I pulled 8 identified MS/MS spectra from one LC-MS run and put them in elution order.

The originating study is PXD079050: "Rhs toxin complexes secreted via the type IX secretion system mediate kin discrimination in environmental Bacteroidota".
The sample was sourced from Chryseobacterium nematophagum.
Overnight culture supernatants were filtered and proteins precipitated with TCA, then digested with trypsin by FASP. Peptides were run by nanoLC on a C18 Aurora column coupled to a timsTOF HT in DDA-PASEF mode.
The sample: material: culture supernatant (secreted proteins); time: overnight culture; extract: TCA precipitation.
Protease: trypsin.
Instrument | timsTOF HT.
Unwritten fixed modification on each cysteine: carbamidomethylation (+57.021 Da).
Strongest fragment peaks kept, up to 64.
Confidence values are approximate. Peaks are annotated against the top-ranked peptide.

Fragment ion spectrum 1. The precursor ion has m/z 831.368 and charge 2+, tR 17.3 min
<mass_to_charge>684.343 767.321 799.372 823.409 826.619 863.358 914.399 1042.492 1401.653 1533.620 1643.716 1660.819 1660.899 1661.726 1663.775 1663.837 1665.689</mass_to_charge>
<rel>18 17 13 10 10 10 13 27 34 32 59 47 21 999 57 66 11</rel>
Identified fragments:
| m/z | ion |
|---|---|
| 684.343 | y5 |
| 799.372 | y6 +D |
| 914.399 | y7 +D |
| 1042.492 | y8 +K |
| 1401.653 | y11 +EMV |
| 863.358 | b7 |
| 1661.726 | prec |
Peptide call: MEEMVKDDHDREK 90%

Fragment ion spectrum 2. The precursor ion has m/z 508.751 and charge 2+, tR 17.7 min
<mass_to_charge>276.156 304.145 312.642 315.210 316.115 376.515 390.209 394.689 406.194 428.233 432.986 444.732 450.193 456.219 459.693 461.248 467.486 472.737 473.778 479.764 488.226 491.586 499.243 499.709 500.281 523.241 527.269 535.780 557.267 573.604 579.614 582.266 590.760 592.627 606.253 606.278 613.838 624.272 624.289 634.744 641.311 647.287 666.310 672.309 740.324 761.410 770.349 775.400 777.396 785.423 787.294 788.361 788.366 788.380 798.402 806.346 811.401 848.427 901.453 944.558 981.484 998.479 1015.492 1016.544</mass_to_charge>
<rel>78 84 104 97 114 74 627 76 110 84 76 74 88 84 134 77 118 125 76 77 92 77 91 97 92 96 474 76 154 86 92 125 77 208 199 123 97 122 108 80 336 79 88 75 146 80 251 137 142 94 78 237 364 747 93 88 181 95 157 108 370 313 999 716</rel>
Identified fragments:
| m/z | ion |
|---|---|
| 390.209 | y3 +TNR |
| 527.269 | y4 +H |
| 641.311 | y5 +N |
| 788.380 | y6 +F |
| 394.689 | y6²⁺ |
| 624.289 | y5-NH3 |
| 312.642 | y5-NH3²⁺ |
Peptide call: EVFNHTNR 95%

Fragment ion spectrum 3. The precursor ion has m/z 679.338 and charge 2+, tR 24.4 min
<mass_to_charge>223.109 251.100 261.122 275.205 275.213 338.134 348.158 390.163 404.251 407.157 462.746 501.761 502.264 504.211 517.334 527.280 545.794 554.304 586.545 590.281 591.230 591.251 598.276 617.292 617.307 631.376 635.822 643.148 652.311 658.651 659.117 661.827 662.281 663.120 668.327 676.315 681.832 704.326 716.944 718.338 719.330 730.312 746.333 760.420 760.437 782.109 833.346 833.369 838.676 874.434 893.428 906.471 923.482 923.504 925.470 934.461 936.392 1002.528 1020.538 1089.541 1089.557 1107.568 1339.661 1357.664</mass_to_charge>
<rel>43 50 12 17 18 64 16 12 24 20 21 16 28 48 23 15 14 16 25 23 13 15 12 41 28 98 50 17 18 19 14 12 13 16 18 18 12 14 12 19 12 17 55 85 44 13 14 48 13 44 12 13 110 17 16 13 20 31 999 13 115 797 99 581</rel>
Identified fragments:
| m/z | ion |
|---|---|
| 275.205 | y2 +KK |
| 404.251 | y3 +E |
| 517.334 | y4 +I |
| 631.376 | y5 +N |
| 760.420 | y6 +E |
| 923.482 | y7 +Y |
| 1020.538 | y8 +P |
| 1107.568 | y9 +S |
| 635.822 | y10²⁺ +Y |
| 251.100 | b2 +SY |
| 338.134 | b3 +S |
| 1002.528 | y8-H2O |
| 501.761 | y8-H2O²⁺ |
| 502.264 | y8-NH3²⁺ |
| 1089.557 | y9-H2O |
| 223.109 | a2 |
| 1357.664 | prec |
| 261.122 | PY internal |
| 348.158 | YSP internal |
| 390.163 | PYE internal |
| 407.157 | YEN internal |
| 504.211 | PYEN internal |
| 617.292 | PYENI internal |
| 746.333 | PYENIE internal |
Peptide call: SYSPYENIEKK 99%

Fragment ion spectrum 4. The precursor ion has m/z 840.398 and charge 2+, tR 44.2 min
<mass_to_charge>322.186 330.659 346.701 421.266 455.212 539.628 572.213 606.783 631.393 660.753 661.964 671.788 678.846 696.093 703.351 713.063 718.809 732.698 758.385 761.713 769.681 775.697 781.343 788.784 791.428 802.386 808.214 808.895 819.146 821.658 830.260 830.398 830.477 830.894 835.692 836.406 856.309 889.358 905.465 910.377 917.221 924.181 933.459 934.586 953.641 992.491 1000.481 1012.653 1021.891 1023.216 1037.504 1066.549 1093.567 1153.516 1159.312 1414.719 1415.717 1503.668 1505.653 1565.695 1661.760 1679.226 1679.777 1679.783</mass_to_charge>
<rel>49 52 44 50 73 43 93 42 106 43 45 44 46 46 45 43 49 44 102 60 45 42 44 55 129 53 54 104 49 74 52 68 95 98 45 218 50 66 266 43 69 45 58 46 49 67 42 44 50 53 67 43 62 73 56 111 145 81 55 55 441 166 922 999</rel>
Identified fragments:
| m/z | ion |
|---|---|
| 322.186 | y2 +FR |
| 631.393 | y5 +PIV |
| 791.428 | y6 +C |
| 905.465 | y7 +N |
| 889.358 | b8 |
| 1505.653 | b13 |
| 572.213 | b6-NH3 |
| 1679.777 | prec |
Peptide call: QMSGGQWNCPIVFR 90%
Protein's organism: Chryseobacterium nematophagum

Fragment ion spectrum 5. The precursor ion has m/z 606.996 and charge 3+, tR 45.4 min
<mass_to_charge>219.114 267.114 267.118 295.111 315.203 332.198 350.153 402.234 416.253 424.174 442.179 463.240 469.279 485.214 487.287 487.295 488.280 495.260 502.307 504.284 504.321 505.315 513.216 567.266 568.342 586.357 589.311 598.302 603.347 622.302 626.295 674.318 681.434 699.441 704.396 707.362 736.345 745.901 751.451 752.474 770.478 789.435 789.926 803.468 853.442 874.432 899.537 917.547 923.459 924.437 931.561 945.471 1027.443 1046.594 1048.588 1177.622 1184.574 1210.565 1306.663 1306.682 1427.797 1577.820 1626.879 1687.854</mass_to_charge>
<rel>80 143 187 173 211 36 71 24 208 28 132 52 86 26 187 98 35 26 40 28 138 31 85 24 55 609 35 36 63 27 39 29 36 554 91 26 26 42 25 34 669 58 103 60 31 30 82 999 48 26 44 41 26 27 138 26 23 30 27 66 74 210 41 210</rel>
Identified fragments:
| m/z | ion |
|---|---|
| 504.321 | y4 |
| 704.396 | y6 +AE |
| 803.468 | y7 +V |
| 402.234 | y7²⁺ |
| 931.561 | y8 +K |
| 1046.594 | y9 +D |
| 1177.622 | y10 +M |
| 589.311 | y10²⁺ |
| 1306.663 | y11 +E |
| 745.901 | y13²⁺ +AI |
| 1577.820 | y14 +S |
| 853.442 | y15²⁺ +Q |
| 487.295 | y4-NH3 |
| 1687.854 | y15-H2O |
Peptide call: LQSAIEMDKVAEPFIK 99%
Protein's organism: Chryseobacterium nematophagum
Likely also present: YMFAIVATPAK, 2+, precursor 606.33. Ions: b2 295.111, y3 315.203, y4 416.253, b3 442.179, y5 487.287, b4 513.216, y6 586.357, b5 626.295, y7 699.441, y8 770.478, y9 917.547, y10 1048.588

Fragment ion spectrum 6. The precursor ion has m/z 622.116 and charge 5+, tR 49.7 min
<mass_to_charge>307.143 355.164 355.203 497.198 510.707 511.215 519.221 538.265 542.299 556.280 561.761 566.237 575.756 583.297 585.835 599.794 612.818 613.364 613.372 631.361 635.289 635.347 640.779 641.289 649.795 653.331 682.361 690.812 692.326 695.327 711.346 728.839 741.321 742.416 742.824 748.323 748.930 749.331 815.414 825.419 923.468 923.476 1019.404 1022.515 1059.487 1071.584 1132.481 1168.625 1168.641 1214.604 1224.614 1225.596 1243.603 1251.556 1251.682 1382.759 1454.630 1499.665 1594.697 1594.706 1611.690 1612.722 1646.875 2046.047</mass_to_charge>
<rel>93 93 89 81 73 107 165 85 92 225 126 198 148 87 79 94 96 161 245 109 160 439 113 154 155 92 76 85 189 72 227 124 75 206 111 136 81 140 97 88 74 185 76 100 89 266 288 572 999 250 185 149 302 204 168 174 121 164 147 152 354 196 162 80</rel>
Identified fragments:
| m/z | ion |
|---|---|
| 613.364 | y6 |
| 742.416 | y7 +E |
| 1071.584 | y11 |
| 1168.625 | y12 +P |
| 635.347 | y13²⁺ +T |
| 1382.759 | y14 +L |
| 542.299 | y16³⁺ +EI |
| 1611.690 | b14 |
| 1251.682 | y13-H2O |
| 1019.404 | b10-NH3 |
| 1132.481 | b11-NH3 |
| 1594.697 | b14-NH3 |
Peptide call: NNGGGHFNHTLFWEILTPGGSKEPVGNVK 90%

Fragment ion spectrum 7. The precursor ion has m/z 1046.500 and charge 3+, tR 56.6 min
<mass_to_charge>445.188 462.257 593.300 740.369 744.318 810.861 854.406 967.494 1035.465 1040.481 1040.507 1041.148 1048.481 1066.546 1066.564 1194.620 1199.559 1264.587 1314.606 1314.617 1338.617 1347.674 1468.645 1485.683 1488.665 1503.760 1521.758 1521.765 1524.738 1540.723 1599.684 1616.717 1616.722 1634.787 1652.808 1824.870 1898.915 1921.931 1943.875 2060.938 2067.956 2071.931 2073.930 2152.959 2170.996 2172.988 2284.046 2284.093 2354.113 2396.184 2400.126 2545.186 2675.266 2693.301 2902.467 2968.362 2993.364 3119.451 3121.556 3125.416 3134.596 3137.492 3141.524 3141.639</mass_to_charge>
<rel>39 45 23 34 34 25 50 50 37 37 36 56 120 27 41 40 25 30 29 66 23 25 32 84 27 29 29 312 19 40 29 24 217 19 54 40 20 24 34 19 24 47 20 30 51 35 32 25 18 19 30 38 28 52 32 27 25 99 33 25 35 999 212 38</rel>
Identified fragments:
| m/z | ion |
|---|---|
| 462.257 | y4 |
| 593.300 | y5 +M |
| 740.369 | y6 +F |
| 854.406 | y7 +N |
| 967.494 | y8 +I |
| 1066.564 | y9 +V |
| 1194.620 | y10 +Q |
| 1521.765 | y13 +PTE |
| 1652.808 | y14 +M |
| 2693.301 | y24 |
| 1540.723 | y28²⁺ |
| 445.188 | b5 |
| 744.318 | b8 +PMA |
| 1314.617 | b13 |
| 1485.683 | b15 +GN |
| 1616.722 | b16 +M |
| 1943.875 | b19 +PTE |
| 2071.931 | b20 +Q |
| 2170.996 | b21 +V |
| 2284.093 | b22 +I |
| 1199.559 | b23²⁺ +N |
| 2545.186 | b24 +F |
| 1338.617 | b25²⁺ +M |
| 1503.760 | y13-H2O |
| 1634.787 | y14-H2O |
| 2675.266 | y24-H2O |
| 1468.645 | b15-NH3 |
| 1599.684 | b16-NH3 |
| 1264.587 | b24-NH3²⁺ |
| 3137.492 | prec |
Peptide call: GIGGCPMAKDDLVGNMPTEQVINFMSVEK 90%

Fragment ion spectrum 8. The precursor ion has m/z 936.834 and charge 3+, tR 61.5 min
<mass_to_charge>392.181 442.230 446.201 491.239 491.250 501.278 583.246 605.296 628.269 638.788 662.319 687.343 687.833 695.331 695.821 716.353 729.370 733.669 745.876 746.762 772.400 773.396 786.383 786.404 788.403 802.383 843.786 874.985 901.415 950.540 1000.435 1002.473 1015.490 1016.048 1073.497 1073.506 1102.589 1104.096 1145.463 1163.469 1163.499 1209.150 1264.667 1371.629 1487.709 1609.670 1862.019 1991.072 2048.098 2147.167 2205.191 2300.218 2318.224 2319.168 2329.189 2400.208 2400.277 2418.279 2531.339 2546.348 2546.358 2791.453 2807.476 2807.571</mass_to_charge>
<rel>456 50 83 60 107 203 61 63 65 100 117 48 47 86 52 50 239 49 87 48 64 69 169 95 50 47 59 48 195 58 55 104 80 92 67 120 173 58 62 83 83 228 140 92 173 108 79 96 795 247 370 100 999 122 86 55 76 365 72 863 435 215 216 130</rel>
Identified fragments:
| m/z | ion |
|---|---|
| 874.985 | y15²⁺ |
| 1862.019 | y16 +I |
| 1991.072 | y17 +E |
| 2048.098 | y18 +G |
| 2147.167 | y19 +V |
| 1102.589 | y20²⁺ +G |
| 2318.224 | y21 +N |
| 1209.150 | y22²⁺ +V |
| 2546.348 | y23 +E |
| 392.181 | b3 +YVE |
| 491.250 | b4 +V |
| 605.296 | b5 +N |
| 662.319 | b6 +G |
| 1016.048 | y18-NH3²⁺ |
| 2300.218 | y21-H2O |
| 2400.277 | y22-NH3 |
| 1264.667 | y23-H2O²⁺ |
| 442.230 | VEVN internal |
Peptide call: YVEVNGVGEINEISDKLFAEVEKVK 90%
Protein's organism: Chryseobacterium nematophagum